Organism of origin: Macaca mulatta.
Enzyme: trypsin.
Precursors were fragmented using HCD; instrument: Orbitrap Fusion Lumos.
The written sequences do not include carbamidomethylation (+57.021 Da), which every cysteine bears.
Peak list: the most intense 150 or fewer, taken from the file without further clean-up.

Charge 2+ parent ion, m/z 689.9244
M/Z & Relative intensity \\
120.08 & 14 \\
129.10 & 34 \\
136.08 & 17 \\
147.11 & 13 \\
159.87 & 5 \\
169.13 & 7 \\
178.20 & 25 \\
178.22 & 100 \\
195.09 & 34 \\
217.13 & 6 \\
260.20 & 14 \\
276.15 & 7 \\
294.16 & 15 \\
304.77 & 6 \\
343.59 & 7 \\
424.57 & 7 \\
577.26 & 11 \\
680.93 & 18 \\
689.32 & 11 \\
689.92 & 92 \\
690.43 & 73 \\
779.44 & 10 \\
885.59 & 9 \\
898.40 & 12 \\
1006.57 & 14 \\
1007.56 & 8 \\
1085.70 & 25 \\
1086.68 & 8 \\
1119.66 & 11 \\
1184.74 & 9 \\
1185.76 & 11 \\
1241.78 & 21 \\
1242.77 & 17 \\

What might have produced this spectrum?
HGVTVLTALGGILK, probability 99%

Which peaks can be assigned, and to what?
147.11 → y1
260.20 → y2
885.59 → y9
1085.70 → y11
1184.74 → y12
1241.78 → y13
195.09 → b2
294.16 → b3
779.44 → b8
1006.57 → b11
1119.66 → b12
129.10 → y1-H2O
276.15 → b3-H2O
680.93 → parent-H2O^2+
689.92 → parent^2+
690.43 → parent^2+ M+1
1185.76 → y12 M+1
1242.77 → y13 M+1

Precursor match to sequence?
The mass error is -0.1 ppm, as the calculated m/z is 689.9245.

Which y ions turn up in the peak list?
y1, y2, y9, y11, y12 and y13.

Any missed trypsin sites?
No.

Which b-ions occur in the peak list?
b2, b3, b8, b11 and b12.